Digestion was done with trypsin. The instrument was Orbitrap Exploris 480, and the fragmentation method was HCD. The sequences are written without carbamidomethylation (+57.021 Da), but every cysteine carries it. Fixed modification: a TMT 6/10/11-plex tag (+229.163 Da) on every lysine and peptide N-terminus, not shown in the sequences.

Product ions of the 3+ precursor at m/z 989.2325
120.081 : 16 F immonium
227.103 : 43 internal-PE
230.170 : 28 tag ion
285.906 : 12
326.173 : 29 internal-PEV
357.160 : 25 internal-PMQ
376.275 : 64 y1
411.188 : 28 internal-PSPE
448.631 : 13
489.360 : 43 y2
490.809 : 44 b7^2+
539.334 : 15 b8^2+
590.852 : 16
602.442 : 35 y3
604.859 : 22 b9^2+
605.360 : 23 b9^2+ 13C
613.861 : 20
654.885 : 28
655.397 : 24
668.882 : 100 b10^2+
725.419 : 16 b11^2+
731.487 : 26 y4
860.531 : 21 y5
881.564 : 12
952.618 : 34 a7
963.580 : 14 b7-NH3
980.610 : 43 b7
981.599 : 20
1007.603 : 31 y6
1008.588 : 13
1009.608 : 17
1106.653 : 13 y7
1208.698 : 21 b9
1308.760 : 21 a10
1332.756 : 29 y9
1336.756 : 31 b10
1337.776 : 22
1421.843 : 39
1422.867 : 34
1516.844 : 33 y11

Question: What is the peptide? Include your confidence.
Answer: DRIPGIVPMQIPSPEVFEELIK
How sure: near certain